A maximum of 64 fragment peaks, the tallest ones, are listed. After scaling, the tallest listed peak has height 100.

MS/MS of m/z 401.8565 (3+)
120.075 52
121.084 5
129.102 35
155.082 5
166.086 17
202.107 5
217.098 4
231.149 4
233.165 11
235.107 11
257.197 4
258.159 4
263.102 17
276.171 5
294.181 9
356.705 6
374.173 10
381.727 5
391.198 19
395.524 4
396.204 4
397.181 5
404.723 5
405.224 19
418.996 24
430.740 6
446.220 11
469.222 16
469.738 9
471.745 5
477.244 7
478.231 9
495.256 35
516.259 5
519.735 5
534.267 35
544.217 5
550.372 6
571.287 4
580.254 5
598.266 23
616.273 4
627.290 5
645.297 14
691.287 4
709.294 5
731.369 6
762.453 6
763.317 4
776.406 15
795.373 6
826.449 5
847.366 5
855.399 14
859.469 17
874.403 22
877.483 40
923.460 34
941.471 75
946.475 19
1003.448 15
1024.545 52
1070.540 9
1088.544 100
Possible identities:
#1 KFDSQERM[Oxidation]F (firm, 99%)
Elemental formula: C52H78N14O17S
Mass error: +7.2 ppm
Share of listed intensity explained: 21%
Bond coverage: 7 of 8
From protein: Signal transducer and activator of transcription 5B (STAT5B, P51692)
Protein positions: 632-640
Protein's organism: Homo sapiens
Peak labels: 166.086 = y1, 258.159 = b2-18, 276.171 = b2, 374.173 = b3-17, 391.198 = b3, 405.224 = y3-64, 446.220 = b7^2, 469.222 = y3, 478.231 = b4, 519.735 = b8^2, 534.267 = y4-64, 580.254 = y4-18, 598.266 = y4, 709.294 = y5-17, 874.403 = b7-17
Another precursor seems to contribute: IFDEM[Oxidation]KKKF (3+), giving 294.181 = y2, 550.372 = y4, 826.449 = y6, 941.471 = y7, 1088.544 = y8

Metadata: The origin of the sample is Homo sapiens. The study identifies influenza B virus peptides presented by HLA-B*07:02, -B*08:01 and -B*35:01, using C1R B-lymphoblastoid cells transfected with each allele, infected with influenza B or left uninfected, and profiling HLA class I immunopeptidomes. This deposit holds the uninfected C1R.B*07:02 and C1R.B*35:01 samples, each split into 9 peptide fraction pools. Sample details: strain: C1R.B*35:01; material: B-lymphoblastoid cells; genotype: transfected with HLA-B*35:01; treatment: uninfected; extract: HLA class I peptides immunopurified with W6/32 antibody; fraction: pool 7. The peptides under study were measured in the absence of a protease digestion step. MS used: Q Exactive.